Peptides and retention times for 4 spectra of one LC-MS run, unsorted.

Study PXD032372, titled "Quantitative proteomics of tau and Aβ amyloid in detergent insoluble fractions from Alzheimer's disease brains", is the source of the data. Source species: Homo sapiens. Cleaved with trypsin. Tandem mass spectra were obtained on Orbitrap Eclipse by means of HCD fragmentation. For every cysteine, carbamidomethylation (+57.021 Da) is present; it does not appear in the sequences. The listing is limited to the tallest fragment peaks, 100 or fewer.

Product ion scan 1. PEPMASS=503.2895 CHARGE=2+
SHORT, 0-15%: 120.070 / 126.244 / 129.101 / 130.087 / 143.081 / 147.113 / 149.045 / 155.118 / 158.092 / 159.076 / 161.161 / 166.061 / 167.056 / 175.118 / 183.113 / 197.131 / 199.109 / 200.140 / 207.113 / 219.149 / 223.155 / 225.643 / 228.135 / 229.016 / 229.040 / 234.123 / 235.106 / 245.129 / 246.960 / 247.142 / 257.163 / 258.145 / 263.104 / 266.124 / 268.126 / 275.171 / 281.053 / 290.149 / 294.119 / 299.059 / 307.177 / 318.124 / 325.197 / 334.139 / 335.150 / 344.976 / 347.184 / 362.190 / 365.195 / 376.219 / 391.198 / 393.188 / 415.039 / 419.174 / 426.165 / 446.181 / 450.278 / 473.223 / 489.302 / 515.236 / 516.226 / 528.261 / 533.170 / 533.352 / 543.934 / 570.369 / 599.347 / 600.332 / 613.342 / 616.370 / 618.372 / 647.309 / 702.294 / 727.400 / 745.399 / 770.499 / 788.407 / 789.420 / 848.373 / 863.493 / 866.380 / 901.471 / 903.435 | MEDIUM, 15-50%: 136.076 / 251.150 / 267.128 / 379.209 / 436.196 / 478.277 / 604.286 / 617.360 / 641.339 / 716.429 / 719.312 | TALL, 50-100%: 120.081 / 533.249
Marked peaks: Imm-F 120.08, y(1)-H2O+ 129.10, y(1)-NH3+ 130.09, b(2)+ 143.08, y(1)+ 147.11, y(2)-H2O+ 257.16, y(2)-NH3+ 258.15, y(2)+ 275.17, b(3)+ 290.15, y(3)+ 376.22, y(4)+ 489.30, y(5)-H2O+ 599.35, y(5)-NH3+ 600.33, y(5)+ 617.36, y(6)+ 716.43, y(7)+ 863.49
Ranked matches:
* AAFVQLTQK [0.99]
Another precursor seems to contribute: LHQVYFDAPTCR, 3+, precursor 502.91. Ions: y(1)+ 175.12, b(2)+ 251.15, y(2)+ 335.15, b(3)+ 379.21, y(3)+ 436.20, b(4)+ 478.28, y(4)+ 533.25, y(5)+ 604.29, b(5)+ 641.34, y(6)+ 719.31, b(6)+ 788.41, y(7)+ 866.38, b(7)+ 903.44
Eluted at 48.0 min

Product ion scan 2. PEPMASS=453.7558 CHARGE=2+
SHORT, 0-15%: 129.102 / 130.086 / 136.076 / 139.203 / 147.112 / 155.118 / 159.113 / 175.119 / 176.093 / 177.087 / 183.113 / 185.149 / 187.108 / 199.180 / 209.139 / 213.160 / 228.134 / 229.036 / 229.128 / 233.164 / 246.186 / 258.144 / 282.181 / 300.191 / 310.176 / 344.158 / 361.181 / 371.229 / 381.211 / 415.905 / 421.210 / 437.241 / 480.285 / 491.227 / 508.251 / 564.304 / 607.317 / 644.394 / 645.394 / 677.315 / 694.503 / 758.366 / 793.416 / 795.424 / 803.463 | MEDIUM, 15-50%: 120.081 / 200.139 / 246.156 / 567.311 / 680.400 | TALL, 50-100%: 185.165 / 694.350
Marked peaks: Imm-F 120.08, int VS-CO 159.11, y(1)+ 175.12, a(2)+ 185.17, int VS 187.11, b(2)+ 213.16, y(2)-NH3+ 229.13, y(2)+ 246.16, b(3)-H2O+ 282.18, b(3)+ 300.19, y(3)-NH3+ 344.16, y(3)+ 361.18, y(4)-NH3+ 491.23, y(4)+ 508.25, y(5)+ 607.32, y(6)-NH3+ 677.32, y(6)+ 694.35, y(7)+ 793.42
Ranked matches:
* LVSVFDAR [0.99]
Eluted at 57.8 min

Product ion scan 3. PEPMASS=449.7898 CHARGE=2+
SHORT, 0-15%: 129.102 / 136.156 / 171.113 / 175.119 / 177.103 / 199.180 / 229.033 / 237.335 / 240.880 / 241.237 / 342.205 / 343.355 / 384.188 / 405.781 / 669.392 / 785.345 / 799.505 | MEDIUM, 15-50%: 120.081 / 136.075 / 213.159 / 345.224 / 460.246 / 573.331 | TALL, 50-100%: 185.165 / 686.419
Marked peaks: int VA 171.11, y(1)+ 175.12, a(2)+ 185.17, b(2)+ 213.16, int LLD 342.21, y(3)+ 345.22, y(4)+ 460.25, y(5)+ 573.33, y(6)-NH3+ 669.39, y(6)+ 686.42, y(7)+ 799.51
Ranked matches:
* VILLDVAR [0.99]
Eluted at 68.4 min

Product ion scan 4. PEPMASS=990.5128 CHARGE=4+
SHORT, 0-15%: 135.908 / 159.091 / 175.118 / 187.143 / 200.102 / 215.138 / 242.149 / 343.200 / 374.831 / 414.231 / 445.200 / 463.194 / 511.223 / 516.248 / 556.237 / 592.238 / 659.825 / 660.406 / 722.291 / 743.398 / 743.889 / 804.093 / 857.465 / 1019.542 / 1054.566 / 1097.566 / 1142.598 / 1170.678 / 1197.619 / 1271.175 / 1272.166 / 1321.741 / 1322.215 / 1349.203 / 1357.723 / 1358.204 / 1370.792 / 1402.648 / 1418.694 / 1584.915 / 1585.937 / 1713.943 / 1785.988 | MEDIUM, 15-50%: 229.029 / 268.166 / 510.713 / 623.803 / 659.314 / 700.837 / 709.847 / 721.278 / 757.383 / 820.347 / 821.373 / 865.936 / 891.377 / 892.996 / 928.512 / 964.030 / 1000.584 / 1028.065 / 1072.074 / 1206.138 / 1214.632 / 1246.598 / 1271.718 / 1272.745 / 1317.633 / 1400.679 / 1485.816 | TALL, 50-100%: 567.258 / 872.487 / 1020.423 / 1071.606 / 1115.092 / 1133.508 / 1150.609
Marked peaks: y(1)+ 175.12, int TL-CO 187.14, int QA 200.10, int TL 215.14, int LQ 242.15, int TLQ 343.20, b(4)+ 463.19, b(9)++ 510.71, b(10)++ 567.26, b(5)+ 592.24, b(11)++ 623.80, b(12)++ 659.31, y(6)+ 660.41, b(13)-H2O++ 700.84, b(13)++ 709.85, b(6)+ 721.28, b(14)-H2O++ 757.38, b(7)+ 820.35, y(16)++ 857.47, b(16)++ 865.94, y(8)+ 872.49, b(8)+ 891.38, y(17)++ 893.00, y(18)++ 928.51, y(19)++ 964.03, y(9)+ 1000.58, y(20)-NH3++ 1019.54, b(9)+ 1020.42, y(20)++ 1028.07, y(10)+ 1071.61, y(22)++ 1115.09, b(10)+ 1133.51, y(23)++ 1150.61, y(11)+ 1170.68, y(24)-NH3++ 1206.14, y(24)++ 1214.63, b(11)+ 1246.60, y(25)++ 1271.18, y(12)+ 1271.72, b(12)+ 1317.63, y(13)+ 1370.79, b(13)-H2O+ 1400.68, b(13)+ 1418.69, y(14)+ 1485.82, y(15)+ 1584.92, y(16)+ 1713.94
Ranked matches:
* [Gln->pyro-Glu]-QVHDEEVAELLATLQASSQAAAEVDVTVAKPDLTSALR [0.99]
Eluted at 108.1 min